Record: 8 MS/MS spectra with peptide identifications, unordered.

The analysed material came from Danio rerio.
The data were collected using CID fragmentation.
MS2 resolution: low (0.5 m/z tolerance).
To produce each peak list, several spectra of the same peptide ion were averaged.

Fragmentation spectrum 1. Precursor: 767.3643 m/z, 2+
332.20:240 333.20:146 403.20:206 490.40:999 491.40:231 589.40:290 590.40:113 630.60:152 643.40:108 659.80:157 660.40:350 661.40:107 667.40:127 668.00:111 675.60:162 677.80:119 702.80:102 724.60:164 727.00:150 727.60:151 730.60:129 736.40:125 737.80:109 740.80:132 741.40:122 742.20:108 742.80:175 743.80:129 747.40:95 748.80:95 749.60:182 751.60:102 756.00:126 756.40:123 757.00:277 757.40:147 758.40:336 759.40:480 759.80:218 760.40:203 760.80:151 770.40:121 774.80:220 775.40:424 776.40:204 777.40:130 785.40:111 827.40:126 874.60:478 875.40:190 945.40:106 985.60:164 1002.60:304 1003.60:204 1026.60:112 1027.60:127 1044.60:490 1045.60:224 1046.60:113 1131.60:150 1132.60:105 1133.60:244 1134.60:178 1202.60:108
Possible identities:
1) AEAEMQVDAVSAGQK (99%)
Order not shown by the fragments: A1-E2, A3-E4, D8-A9, G13-K15
Peak assignments:
332.20 240 y3
333.20 146 none
403.20 206 y4
490.40 999 y5
491.40 231 y5 13C
589.40 290 y6
590.40 113 y6 13C
630.60 152 none
643.40 108 b6-NH3 or y7-NH3
659.80 157 none
660.40 350 y7 or b6
661.40 107 none
667.40 127 y13²⁺
668.00 111 none
675.60 162 none
677.80 119 none
702.80 102 none
724.60 164 none
727.00 150 none
727.60 151 none
730.60 129 none
736.40 125 none
737.80 109 none
740.80 132 none
741.40 122 b7-H2O
742.20 108 none
742.80 175 none
743.80 129 none
747.40 95 none
748.80 95 none
749.60 182 none
751.60 102 none
756.00 126 none
756.40 123 none
757.00 277 none
757.40 147 none
758.40 336 parent-H2O²⁺
759.40 480 b7
759.80 218 none
760.40 203 none
760.80 151 none
770.40 121 none
774.80 220 none
775.40 424 y8
776.40 204 y8 13C
777.40 130 none
785.40 111 none
827.40 126 none
874.60 478 y9
875.40 190 y9 13C
945.40 106 b9
985.60 164 y10-NH3
1002.60 304 y10
1003.60 204 y10 13C
1026.60 112 b10-H2O
1027.60 127 b10-NH3
1044.60 490 b10
1045.60 224 b10 13C
1046.60 113 none
1131.60 150 b11
1132.60 105 b11 13C
1133.60 244 y11
1134.60 178 y11 13C
1202.60 108 b12

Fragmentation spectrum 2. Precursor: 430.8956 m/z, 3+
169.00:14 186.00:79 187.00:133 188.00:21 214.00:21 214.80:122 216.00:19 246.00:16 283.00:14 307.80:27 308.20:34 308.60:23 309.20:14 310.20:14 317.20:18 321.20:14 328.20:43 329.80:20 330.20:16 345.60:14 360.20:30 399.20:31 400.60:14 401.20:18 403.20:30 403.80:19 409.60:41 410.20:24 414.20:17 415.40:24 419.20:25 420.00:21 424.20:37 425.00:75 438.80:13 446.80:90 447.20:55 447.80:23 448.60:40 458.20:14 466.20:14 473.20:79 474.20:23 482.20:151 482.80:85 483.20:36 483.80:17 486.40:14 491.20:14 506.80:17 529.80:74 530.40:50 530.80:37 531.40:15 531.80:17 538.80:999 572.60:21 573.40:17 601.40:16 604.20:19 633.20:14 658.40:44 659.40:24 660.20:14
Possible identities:
1) DVLASM(+15.99)GQLNVK (99%)
Organism: Danio rerio
Order not shown by the fragments: D1-V2, G7-L9, N10-K12
Peak assignments:
169.00 14 none
186.00 79 none
187.00 133 a2
188.00 21 none
214.00 21 none
214.80 122 none
216.00 19 none
246.00 16 none
283.00 14 none
307.80 27 none
308.20 34 none
308.60 23 none
309.20 14 none
310.20 14 none
317.20 18 none
321.20 14 none
328.20 43 b3
329.80 20 none
330.20 16 none
345.60 14 none
360.20 30 y3
399.20 31 b4
400.60 14 none
401.20 18 none
403.20 30 y7²⁺
403.80 19 none
409.60 41 none
410.20 24 none
414.20 17 none
415.40 24 none
419.20 25 none
420.00 21 none
424.20 37 none
425.00 75 none
438.80 13 none
446.80 90 y8²⁺
447.20 55 none
447.80 23 none
448.60 40 none
458.20 14 none
466.20 14 none
473.20 79 none
474.20 23 none
482.20 151 y9²⁺
482.80 85 none
483.20 36 none
483.80 17 none
486.40 14 none
491.20 14 none
506.80 17 none
529.80 74 none
530.40 50 none
530.80 37 none
531.40 15 none
531.80 17 none
538.80 999 y10²⁺
572.60 21 none
573.40 17 none
601.40 16 none
604.20 19 none
633.20 14 none
658.40 44 y6
659.40 24 y6 13C
660.20 14 none

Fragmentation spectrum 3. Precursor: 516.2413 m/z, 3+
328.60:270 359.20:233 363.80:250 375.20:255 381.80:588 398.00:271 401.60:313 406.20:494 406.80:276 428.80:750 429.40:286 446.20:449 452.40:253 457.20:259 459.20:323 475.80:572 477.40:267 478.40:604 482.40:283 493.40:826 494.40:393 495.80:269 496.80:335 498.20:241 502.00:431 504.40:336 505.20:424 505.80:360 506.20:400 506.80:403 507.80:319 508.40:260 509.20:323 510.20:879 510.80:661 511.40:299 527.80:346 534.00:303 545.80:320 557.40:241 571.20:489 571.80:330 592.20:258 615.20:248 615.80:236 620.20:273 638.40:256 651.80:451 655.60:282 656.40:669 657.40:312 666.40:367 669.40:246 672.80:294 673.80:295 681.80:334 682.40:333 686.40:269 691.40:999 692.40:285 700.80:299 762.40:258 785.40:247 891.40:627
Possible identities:
1) ALDEYVAEYSVC(+57.02)K (99%)
Order not shown by the fragments: A1-L2, D3-Y5, V11-C12
Peak assignments:
328.60 270 none
359.20 233 none
363.80 250 none
375.20 255 none
381.80 588 b7²⁺
398.00 271 none
401.60 313 none
406.20 494 y3
406.80 276 none
428.80 750 y7²⁺
429.40 286 none
446.20 449 b8²⁺
452.40 253 none
457.20 259 none
459.20 323 none
475.80 572 none
477.40 267 none
478.40 604 y8²⁺
482.40 283 none
493.40 826 y4
494.40 393 none
495.80 269 none
496.80 335 none
498.20 241 none
502.00 431 none
504.40 336 none
505.20 424 none
505.80 360 none
506.20 400 none
506.80 403 none
507.80 319 none
508.40 260 none
509.20 323 none
510.20 879 none
510.80 661 none
511.40 299 none
527.80 346 b9²⁺
534.00 303 none
545.80 320 none
557.40 241 none
571.20 489 b10²⁺
571.80 330 none
592.20 258 b5
615.20 248 none
615.80 236 none
620.20 273 none
638.40 256 y5-H2O
651.80 451 none
655.60 282 none
656.40 669 y5
657.40 312 y5 13C
666.40 367 none
669.40 246 none
672.80 294 none
673.80 295 none
681.80 334 y11²⁺
682.40 333 none
686.40 269 none
691.40 999 b6
692.40 285 b6 13C
700.80 299 b12²⁺
762.40 258 b7
785.40 247 y6
891.40 627 b8

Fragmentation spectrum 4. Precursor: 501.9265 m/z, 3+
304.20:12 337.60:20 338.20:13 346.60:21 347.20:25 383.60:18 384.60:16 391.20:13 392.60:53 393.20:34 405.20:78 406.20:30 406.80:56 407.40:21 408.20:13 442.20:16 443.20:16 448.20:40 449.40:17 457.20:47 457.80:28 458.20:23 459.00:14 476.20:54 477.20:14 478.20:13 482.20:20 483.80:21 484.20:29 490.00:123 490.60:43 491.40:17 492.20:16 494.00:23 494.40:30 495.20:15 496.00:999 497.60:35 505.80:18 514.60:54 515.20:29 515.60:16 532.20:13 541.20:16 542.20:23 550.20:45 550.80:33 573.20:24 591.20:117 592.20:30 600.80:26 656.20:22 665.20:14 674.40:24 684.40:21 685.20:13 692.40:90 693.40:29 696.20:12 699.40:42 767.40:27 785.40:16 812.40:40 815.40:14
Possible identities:
1) KLAEQELTDATER (99%)
Order not shown by the fragments: K1-E6, E12-R13
Peak assignments:
304.20 12 none
337.60 20 none
338.20 13 none
346.60 21 y6²⁺
347.20 25 none
383.60 18 none
384.60 16 none
391.20 13 none
392.60 53 none
393.20 34 none
405.20 78 y3
406.20 30 y3 13C
406.80 56 b7²⁺
407.40 21 none
408.20 13 none
442.20 16 none
443.20 16 none
448.20 40 none
449.40 17 none
457.20 47 b8²⁺
457.80 28 none
458.20 23 none
459.00 14 none
476.20 54 y4
477.20 14 y4 13C
478.20 13 none
482.20 20 none
483.80 21 none
484.20 29 none
490.00 123 none
490.60 43 none
491.40 17 none
492.20 16 none
494.00 23 none
494.40 30 none
495.20 15 none
496.00 999 parent-H2O³⁺
497.60 35 none
505.80 18 none
514.60 54 none
515.20 29 none
515.60 16 none
532.20 13 none
541.20 16 none
542.20 23 none
550.20 45 none
550.80 33 none
573.20 24 y5-H2O
591.20 117 y5
592.20 30 y5 13C
600.80 26 b11²⁺
656.20 22 none
665.20 14 none
674.40 24 none
684.40 21 none
685.20 13 none
692.40 90 y6
693.40 29 y6 13C
696.20 12 none
699.40 42 b6
767.40 27 none
785.40 16 none
812.40 40 b7
815.40 14 none

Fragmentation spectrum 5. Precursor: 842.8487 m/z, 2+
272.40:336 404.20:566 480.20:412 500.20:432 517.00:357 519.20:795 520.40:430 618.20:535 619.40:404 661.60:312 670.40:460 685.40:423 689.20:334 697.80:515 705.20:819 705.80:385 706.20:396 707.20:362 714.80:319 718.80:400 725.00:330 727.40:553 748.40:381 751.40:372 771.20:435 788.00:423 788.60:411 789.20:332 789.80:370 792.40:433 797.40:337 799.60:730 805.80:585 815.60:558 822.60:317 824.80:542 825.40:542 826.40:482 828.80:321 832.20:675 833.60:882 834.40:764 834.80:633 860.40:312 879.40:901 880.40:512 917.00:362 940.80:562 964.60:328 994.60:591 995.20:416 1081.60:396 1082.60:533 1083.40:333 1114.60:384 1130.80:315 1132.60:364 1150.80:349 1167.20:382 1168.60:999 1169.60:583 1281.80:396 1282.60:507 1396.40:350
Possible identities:
1) C(+57.02)DQLSSDSSSVC(+57.02)SPR (99%)
Order not shown by the fragments: C1-Q3, C12-S13, P14-R15
Peak assignments:
272.40 336 y2
404.20 566 b3
480.20 412 none
500.20 432 b4-NH3
517.00 357 b4
519.20 795 y4
520.40 430 none
618.20 535 y5
619.40 404 none
661.60 312 none
670.40 460 none
685.40 423 none
689.20 334 none
697.80 515 none
705.20 819 y6
705.80 385 none
706.20 396 none
707.20 362 none
714.80 319 none
718.80 400 none
725.00 330 none
727.40 553 none
748.40 381 none
751.40 372 none
771.20 435 none
788.00 423 none
788.60 411 none
789.20 332 none
789.80 370 none
792.40 433 y7
797.40 337 none
799.60 730 none
805.80 585 none
815.60 558 none
822.60 317 none
824.80 542 none
825.40 542 none
826.40 482 none
828.80 321 none
832.20 675 none
833.60 882 parent-H2O²⁺
834.40 764 none
834.80 633 none
860.40 312 none
879.40 901 y8
880.40 512 y8 13C
917.00 362 none
940.80 562 none
964.60 328 none
994.60 591 y9
995.20 416 none
1081.60 396 y10
1082.60 533 none
1083.40 333 none
1114.60 384 none
1130.80 315 none
1132.60 364 none
1150.80 349 none
1167.20 382 none
1168.60 999 y11
1169.60 583 y11 13C
1281.80 396 y12
1282.60 507 none
1396.40 350 none

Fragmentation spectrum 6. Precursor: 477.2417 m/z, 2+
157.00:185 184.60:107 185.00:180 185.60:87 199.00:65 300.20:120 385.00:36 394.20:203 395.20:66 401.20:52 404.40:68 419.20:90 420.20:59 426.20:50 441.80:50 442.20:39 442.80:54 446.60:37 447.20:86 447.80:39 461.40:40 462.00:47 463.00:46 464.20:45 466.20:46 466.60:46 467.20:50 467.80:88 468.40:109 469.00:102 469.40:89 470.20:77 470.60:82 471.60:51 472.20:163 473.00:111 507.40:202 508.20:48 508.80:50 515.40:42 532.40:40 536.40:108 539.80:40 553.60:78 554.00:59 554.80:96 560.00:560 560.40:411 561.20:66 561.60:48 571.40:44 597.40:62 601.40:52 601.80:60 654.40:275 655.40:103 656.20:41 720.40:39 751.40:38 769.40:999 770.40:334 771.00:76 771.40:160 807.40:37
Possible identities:
1) ALDFIC(+57.02)SK (99%)
Order not shown by the fragments: A1-L2
Peak assignments:
157.00 185 a2
184.60 107 none
185.00 180 b2
185.60 87 none
199.00 65 none
300.20 120 b3
385.00 36 none
394.20 203 y3
395.20 66 y3 13C
401.20 52 none
404.40 68 none
419.20 90 none
420.20 59 none
426.20 50 none
441.80 50 none
442.20 39 none
442.80 54 none
446.60 37 none
447.20 86 b4
447.80 39 none
461.40 40 none
462.00 47 none
463.00 46 none
464.20 45 none
466.20 46 none
466.60 46 none
467.20 50 none
467.80 88 none
468.40 109 parent-H2O²⁺
469.00 102 none
469.40 89 none
470.20 77 none
470.60 82 none
471.60 51 none
472.20 163 none
473.00 111 none
507.40 202 y4
508.20 48 y4 13C
508.80 50 none
515.40 42 none
532.40 40 none
536.40 108 none
539.80 40 none
553.60 78 none
554.00 59 none
554.80 96 none
560.00 560 none
560.40 411 b5
561.20 66 none
561.60 48 none
571.40 44 none
597.40 62 none
601.40 52 none
601.80 60 none
654.40 275 y5
655.40 103 y5 13C
656.20 41 none
720.40 39 b6
751.40 38 y6-H2O
769.40 999 y6
770.40 334 y6 13C
771.00 76 none
771.40 160 none
807.40 37 b7

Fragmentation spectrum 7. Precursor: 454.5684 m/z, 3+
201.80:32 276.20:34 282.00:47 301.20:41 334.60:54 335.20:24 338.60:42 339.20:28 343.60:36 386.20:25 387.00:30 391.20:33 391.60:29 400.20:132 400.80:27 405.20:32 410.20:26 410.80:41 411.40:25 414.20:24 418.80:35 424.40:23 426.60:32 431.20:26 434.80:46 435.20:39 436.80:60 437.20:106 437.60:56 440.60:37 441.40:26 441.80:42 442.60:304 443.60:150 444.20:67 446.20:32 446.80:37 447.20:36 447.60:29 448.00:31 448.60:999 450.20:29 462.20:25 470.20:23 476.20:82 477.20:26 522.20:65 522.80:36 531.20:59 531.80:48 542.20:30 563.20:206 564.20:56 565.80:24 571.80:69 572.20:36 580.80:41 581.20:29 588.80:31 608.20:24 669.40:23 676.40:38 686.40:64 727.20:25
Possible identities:
1) NSVLQSGLSAEEK (99%)
Order not shown by the fragments: N1-V3, S6-G7, E12-K13
Peak assignments:
201.80 32 none
276.20 34 y2
282.00 47 none
301.20 41 b3
334.60 54 none
335.20 24 none
338.60 42 none
339.20 28 none
343.60 36 none
386.20 25 none
387.00 30 none
391.20 33 none
391.60 29 none
400.20 132 b8²⁺
400.80 27 none
405.20 32 y3
410.20 26 none
410.80 41 none
411.40 25 none
414.20 24 b4
418.80 35 none
424.40 23 none
426.60 32 none
431.20 26 none
434.80 46 none
435.20 39 none
436.80 60 none
437.20 106 none
437.60 56 none
440.60 37 none
441.40 26 none
441.80 42 none
442.60 304 none
443.60 150 none
444.20 67 none
446.20 32 none
446.80 37 none
447.20 36 none
447.60 29 none
448.00 31 none
448.60 999 parent-H2O³⁺
450.20 29 none
462.20 25 none
470.20 23 none
476.20 82 y4
477.20 26 y4 13C
522.20 65 none
522.80 36 none
531.20 59 none
531.80 48 none
542.20 30 b5
563.20 206 y5
564.20 56 y5 13C
565.80 24 none
571.80 69 none
572.20 36 none
580.80 41 none
581.20 29 none
588.80 31 none
608.20 24 none
669.40 23 none
676.40 38 y6
686.40 64 b7
727.20 25 none

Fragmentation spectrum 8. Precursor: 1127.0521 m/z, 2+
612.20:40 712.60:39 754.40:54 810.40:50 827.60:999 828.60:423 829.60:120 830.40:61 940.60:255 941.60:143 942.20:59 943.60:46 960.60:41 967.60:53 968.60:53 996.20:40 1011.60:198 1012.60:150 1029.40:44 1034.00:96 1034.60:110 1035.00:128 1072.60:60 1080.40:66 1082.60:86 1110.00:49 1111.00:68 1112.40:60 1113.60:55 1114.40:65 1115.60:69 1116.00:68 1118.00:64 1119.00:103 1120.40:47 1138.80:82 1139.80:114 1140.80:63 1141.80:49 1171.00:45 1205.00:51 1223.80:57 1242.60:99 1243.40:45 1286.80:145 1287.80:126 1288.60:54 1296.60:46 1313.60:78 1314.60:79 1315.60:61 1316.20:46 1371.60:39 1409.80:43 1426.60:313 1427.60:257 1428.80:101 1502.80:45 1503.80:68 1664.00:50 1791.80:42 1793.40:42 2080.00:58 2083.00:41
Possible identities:
1) GEFKEC(+57.02)SEFGAALPQIQSVR (99%)
Order not shown by the fragments: G1-E2, E5-C6, S7-E8, P14-R20
Peak assignments:
612.20 40 none
712.60 39 y6-H2O
754.40 54 none
810.40 50 none
827.60 999 y7
828.60 423 y7 13C
829.60 120 none
830.40 61 none
940.60 255 y8
941.60 143 y8 13C
942.20 59 none
943.60 46 none
960.60 41 y17²⁺
967.60 53 none
968.60 53 none
996.20 40 none
1011.60 198 y9
1012.60 150 y9 13C
1029.40 44 none
1034.00 96 y18²⁺
1034.60 110 none
1035.00 128 none
1072.60 60 none
1080.40 66 none
1082.60 86 y10
1110.00 49 none
1111.00 68 none
1112.40 60 none
1113.60 55 none
1114.40 65 b9
1115.60 69 none
1116.00 68 none
1118.00 64 parent-H2O²⁺
1119.00 103 parent-NH3²⁺
1120.40 47 none
1138.80 82 none
1139.80 114 y11
1140.80 63 y11 13C
1141.80 49 none
1171.00 45 none
1205.00 51 none
1223.80 57 none
1242.60 99 b11
1243.40 45 b11 13C
1286.80 145 y12
1287.80 126 y12 13C
1288.60 54 none
1296.60 46 b12-NH3
1313.60 78 b12
1314.60 79 b12 13C
1315.60 61 none
1316.20 46 none
1371.60 39 none
1409.80 43 b13-NH3
1426.60 313 b13
1427.60 257 b13 13C
1428.80 101 none
1502.80 45 y14
1503.80 68 none
1664.00 50 none
1791.80 42 y16
1793.40 42 none
2080.00 58 none
2083.00 41 none